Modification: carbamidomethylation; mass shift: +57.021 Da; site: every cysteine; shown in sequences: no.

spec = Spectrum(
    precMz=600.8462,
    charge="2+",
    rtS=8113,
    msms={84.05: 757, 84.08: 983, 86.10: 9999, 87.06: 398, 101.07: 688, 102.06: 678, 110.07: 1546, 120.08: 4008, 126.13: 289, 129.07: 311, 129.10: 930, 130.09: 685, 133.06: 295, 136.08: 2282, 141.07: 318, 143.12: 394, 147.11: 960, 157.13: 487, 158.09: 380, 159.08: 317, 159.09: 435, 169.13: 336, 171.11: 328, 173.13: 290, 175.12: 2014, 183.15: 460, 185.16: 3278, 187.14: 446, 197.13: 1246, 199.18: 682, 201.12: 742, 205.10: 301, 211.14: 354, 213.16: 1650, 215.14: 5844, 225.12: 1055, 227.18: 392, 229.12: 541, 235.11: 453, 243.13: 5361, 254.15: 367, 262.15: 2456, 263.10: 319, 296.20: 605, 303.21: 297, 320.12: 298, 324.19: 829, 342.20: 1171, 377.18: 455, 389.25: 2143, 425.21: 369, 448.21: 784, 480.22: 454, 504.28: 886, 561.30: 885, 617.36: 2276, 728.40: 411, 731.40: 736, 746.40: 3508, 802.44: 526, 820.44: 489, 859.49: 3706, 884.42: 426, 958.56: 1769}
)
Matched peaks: Imm-E-H2O (84.05), Imm-L/I (86.10), a1 (102.06), y1-NH3 (158.09), y1 (175.12), internal LV-CO (185.16), internal LD-CO (201.12), internal LV (213.16), a2 (215.14), b2-H2O (225.12), internal LD (229.12), b2 (243.13), b3-H2O (324.19), b3 (342.20), y3 (389.25), y4 (504.28), y5 (617.36), y6-H2O (728.40), y6 (746.40), y7 (859.49), y8 (958.56)
ID: ELVIELDTLR
Estimated confidence: 0.99
PTMs: none; Theoretical neutral mass: 1199.6762 Da; Mass error: +1.4 ppm; Intensity explained: 62%; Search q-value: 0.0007; Source protein: Intermediate filament protein ifb-2 (ifb-2, Q19286); Position in protein: 66-75; Organism: Caenorhabditis elegans; Order not fixed by the main ion series: E1-L2, T8-L9

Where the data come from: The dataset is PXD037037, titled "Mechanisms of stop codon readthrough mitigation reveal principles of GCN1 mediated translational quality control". The study's record names Caenorhabditis elegans and Homo sapiens. Peptides were produced with trypsin as the protease. The spectra come from Q Exactive HF, and fragmentation was by HCD.